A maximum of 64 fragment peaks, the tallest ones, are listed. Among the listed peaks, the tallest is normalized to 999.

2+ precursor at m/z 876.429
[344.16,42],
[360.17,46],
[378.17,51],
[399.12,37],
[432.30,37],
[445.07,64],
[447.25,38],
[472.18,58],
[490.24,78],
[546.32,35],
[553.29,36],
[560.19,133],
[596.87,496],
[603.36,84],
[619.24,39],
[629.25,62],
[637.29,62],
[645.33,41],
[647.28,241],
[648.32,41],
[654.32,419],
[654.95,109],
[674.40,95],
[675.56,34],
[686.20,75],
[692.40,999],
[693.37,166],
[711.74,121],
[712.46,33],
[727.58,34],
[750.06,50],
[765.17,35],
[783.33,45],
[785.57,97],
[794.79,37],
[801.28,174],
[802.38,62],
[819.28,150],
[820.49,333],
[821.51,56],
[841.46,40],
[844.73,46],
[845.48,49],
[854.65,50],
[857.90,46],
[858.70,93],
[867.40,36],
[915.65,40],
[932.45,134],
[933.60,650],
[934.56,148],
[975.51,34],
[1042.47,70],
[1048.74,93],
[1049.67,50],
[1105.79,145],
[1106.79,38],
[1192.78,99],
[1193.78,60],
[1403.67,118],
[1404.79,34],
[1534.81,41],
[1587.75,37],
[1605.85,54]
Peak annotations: y4 = 432.30, y6 +PY = 692.40, y7 +K = 820.49, y8 +L = 933.60, y9 +D = 1048.74, y10 +G = 1105.79, y10 2+ = 553.29, y11 +S = 1192.78, y11 2+ = 596.87, y12 2+ +D = 654.32, y14 2+ +FD = 785.57, b4 = 445.07, b5 +D = 560.19, b6 +S = 647.28, b8 +GD = 819.28, b9 +L = 932.45, b14 = 1534.81, b15 +A = 1605.85, y6-H2O = 674.40, y8-H2O = 915.65, b6-H2O = 629.25, b7-H2O = 686.20, b8-H2O = 801.28, b10-H2O = 1042.47, b13-H2O = 1403.67, b15-H2O = 1587.75, a6 = 619.24, y13 2+ or b13 2+ = 711.74, precursor-H2O 2+ = 867.40, b6 isotope = 648.32, y6-H2O isotope = 675.56, y6 isotope = 693.37, y7 isotope = 821.51, y8 isotope = 934.56, y9 isotope = 1049.67, y10 isotope = 1106.79, y11 isotope = 1193.78
Sequence: [Gln->pyro-Glu]-QAFDDSGDLKPYTIAK, 99%
Elemental formula: C79H118N18O27
Monoisotopic mass: 1750.8414 Da
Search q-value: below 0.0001
Species: Staphylococcus aureus
Measured neutral mass: 1750.843 Da
Order taken from the database: Q1-A2, F3-D4, P11-Y12, T13-I14

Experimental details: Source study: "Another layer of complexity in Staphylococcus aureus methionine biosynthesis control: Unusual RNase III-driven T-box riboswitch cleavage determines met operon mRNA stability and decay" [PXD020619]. Sample source (organism): Staphylococcus aureus subsp. aureus str. Newman. Proteins were proteolysed with trypsin. Peptides were fragmented with CID. Fragments were measured at unit resolution, so match them within 0.5 m/z.